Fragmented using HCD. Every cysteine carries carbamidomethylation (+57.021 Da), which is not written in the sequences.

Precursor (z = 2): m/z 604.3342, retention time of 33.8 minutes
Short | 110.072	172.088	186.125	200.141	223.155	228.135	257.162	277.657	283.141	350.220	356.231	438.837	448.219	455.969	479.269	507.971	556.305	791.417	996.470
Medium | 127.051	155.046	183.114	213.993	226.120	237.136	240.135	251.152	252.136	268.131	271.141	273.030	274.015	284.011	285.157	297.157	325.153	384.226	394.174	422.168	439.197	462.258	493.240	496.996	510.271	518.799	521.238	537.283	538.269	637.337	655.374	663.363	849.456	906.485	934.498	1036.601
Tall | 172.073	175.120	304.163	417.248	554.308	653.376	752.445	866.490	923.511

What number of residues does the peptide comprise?
A total of 11 residues.

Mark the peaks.
y1 +R	175.120
y2 +E	304.163
y3 +I	417.248
y4 +H	554.308
y5 +V	653.376
y6 +V	752.445
y7 +N	866.490
y8 +G	923.511
y8++	462.258
y9 +L	1036.601
y9++	518.799
b2 +GN	172.073
b3 +L	285.157
b8	791.417
y7-NH3	849.456
y8-NH3	906.485
b2-NH3	155.046
b3-NH3	268.131
b4-NH3	325.153
b5-NH3	439.197
b6-H2O	537.283
b6-NH3	538.269
b7-NH3	637.337
a3	257.162
int. NL-CO	200.141
int. HI-CO	223.155
int. NL	228.135
int. VH	237.136
int. HI	251.152
int. GNV	271.141
int. VHI	350.220
int. LGNV	384.226
immonium H	110.072

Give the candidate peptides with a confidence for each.
1. GNLGNVVHIER, probability 99%